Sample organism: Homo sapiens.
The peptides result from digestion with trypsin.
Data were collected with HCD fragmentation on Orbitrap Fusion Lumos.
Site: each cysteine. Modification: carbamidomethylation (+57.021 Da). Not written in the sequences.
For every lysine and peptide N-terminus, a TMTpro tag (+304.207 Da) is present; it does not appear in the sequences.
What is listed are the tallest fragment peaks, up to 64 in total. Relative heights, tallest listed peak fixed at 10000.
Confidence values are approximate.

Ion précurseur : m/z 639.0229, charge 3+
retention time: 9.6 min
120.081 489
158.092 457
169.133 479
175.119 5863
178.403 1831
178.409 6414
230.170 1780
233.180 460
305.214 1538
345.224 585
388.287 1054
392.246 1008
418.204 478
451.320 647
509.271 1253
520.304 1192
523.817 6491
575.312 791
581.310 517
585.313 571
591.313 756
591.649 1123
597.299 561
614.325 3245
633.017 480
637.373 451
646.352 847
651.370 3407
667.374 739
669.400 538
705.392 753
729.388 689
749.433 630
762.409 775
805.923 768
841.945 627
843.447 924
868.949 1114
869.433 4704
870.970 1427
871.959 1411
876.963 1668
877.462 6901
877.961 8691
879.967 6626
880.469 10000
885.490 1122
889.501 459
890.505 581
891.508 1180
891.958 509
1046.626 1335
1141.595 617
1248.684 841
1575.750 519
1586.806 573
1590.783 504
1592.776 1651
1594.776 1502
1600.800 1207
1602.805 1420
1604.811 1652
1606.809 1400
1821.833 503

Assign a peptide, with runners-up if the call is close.
SQFSDKPVQDR
Certainty: firm
Lower-ranked matches: n/a

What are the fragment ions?
y6++ 523.817, y1 175.119, b5 869.433, b6++ 651.370, y5 614.325, cleaved tag 305.214, b10++ 870.970, y6 1046.626, b2 520.304, b1 392.246, y8 1248.684, y10++ 762.409, b3 667.374, b8++ 749.433, y5-NH3 597.299, Imm-F 120.081, parent-H2O+++ 633.017, y3 418.204, y1-NH3 158.092

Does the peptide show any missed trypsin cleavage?
No missed cleavages.

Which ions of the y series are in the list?
y1, y3, y5, y6, y8 and y10.

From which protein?
Chitinase domain-containing protein 1 (CHID1, Q9BWS9), residues 38 to 48.

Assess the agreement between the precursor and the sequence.
The calculated m/z equals 639.0225; accordingly, the error equals +0.7 ppm.